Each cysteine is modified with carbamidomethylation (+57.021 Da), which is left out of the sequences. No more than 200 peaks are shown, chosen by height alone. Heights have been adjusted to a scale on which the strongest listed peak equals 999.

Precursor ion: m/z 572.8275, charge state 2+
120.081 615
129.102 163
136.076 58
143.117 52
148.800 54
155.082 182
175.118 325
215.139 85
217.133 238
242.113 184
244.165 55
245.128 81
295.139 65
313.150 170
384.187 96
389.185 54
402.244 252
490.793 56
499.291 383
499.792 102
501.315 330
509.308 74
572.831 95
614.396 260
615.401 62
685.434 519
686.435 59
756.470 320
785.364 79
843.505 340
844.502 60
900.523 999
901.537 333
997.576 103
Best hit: FPGSAALVGAVR [99%]
Modified residues: none; Elemental formula: C52H85N15O14; Theoretical neutral mass: 1143.6400 Da; Precursor mass error: +0.4 ppm; Matched intensity: 83%; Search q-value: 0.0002; Protein: Death-inducer obliterator 1 (DIDO1, Q9BTC0); Residues: 628-639; Protein's organism: Homo sapiens; Stretches of unproven order: G9-V11
What each peak is: y_1 175.118; y_4 402.244; y_5 501.315; y_6 614.396; y_7 685.434; y_8 756.470; y_9 843.505; y_10 900.523; y_11 997.576; y_11^2 499.291; b_2 245.128; b_4 389.185; a_2 217.133; int. PG 155.082; int. PGS 242.113; int. PGSA 313.150; int. PGSAA 384.187; F immonium 120.081; y_11^2 isotope 499.792; y_6 isotope 615.401; y_7 isotope 686.435; y_9 isotope 844.502

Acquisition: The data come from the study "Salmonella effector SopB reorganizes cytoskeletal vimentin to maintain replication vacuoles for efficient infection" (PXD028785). The sample was obtained from Homo sapiens. Cells lysed in NP40 buffer; anti-vimentin immunoprecipitation on Protein G Dynabeads; eluted in SDT buffer; LC-MS/MS on Q Exactive HF. Recorded for this sample: material: cell lysate; extract: anti-vimentin immunoprecipitation. Digestion was done with trypsin. Which instrument and fragmentation? Q Exactive HF and HCD.